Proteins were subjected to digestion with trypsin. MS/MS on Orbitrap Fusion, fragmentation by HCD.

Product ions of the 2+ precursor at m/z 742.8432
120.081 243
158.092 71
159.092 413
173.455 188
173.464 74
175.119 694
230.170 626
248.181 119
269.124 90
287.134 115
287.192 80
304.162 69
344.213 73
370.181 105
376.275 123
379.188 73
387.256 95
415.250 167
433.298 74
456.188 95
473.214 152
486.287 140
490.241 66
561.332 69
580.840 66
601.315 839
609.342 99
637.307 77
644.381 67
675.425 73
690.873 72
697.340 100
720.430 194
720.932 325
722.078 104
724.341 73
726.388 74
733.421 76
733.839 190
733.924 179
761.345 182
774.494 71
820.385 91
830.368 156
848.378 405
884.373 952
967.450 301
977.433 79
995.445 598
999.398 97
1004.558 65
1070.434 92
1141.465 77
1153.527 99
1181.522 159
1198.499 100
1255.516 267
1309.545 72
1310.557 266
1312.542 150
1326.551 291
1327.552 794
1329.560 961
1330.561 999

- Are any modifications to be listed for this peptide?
  Yes; a TMT 6/10/11-plex tag on the N-terminus and carbamidomethylation on C6.

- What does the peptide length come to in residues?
  Length: 11 residues.

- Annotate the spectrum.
  y1: 175.119
y2: 304.162
y3: 490.241
y4: 637.307
y5: 724.341
y6: 884.373
y7: 999.398
y8: 1070.434
y9: 1141.465
y10: 1198.499
b1: 287.192
b2: 344.213
b3: 415.250
b4: 486.287
b5: 601.315
b6: 761.345
b7: 848.378
b8: 995.445
b9: 1181.522
b10: 1310.557
y1-NH3: 158.092
y2-NH3: 287.134
y3-NH3: 473.214
b7-H2O: 830.368
b8-H2O: 977.433
a3: 387.256
a7: 820.385
a8: 967.450
a9: 1153.527
p-H2O++: 733.839
immonium F: 120.081
immonium W: 159.092
intact tag: 230.170

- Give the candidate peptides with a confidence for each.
  #1 [TMT6plex]-GGAADC[Carbamidomethyl]SFWER, probability 99%

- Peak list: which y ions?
  y1, y2, y3, y4, y5, y6, y7, y8, y9 and y10.

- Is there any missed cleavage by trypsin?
  No missed sites.

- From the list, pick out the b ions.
  b1, b2, b3, b4, b5, b6, b7, b8, b9 and b10.